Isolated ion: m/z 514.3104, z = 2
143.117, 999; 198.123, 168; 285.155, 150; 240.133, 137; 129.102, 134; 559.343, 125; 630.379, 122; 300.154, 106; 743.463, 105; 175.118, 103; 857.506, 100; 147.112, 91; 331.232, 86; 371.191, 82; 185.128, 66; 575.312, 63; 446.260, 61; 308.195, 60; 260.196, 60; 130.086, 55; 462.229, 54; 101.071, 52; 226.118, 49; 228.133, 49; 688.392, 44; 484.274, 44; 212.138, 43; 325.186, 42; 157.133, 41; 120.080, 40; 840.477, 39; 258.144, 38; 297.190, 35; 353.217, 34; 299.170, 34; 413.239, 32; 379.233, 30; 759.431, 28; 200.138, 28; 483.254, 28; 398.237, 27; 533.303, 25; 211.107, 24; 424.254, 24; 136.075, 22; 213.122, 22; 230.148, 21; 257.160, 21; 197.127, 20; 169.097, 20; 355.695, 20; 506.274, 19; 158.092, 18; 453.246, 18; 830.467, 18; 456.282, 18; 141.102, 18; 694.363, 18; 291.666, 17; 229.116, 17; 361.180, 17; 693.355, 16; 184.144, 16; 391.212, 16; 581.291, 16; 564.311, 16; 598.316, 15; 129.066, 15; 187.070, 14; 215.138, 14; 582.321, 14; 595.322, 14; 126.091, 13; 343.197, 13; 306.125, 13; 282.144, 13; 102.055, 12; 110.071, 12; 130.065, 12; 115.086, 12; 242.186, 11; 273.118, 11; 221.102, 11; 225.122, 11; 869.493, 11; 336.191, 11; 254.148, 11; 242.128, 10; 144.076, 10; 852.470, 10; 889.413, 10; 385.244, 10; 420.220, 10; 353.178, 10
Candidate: (cam)-LNLALDALK, very likely
Monoisotopic mass: 1026.6073 Da; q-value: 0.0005; Precursor neutral mass: 1026.606 Da
Assignments: y1-H2O (129.102), y1-NH3 (130.086), a1 (143.117), y1 (147.112), int(LA-CO) (157.133), int(LA) (185.128), int(DA) (187.070), int(NL-CO) (200.138), int(NL) (228.133), int(LD) (229.116), y2-H2O (242.186), a2 (257.160), y2 (260.196), b2 (285.155), int(NLA) (299.170), int(ALD) (300.154), y3 (331.232), int(ALDA) (371.191), b3 (398.237), int(LALD) (413.239), y4 (446.260), y5 (559.343), y6 (630.379), y7 (743.463), y8-NH3 (840.477), y8 (857.506)

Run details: The protease here was trypsin. Instrument = Q Exactive HF; fragmentation = HCD.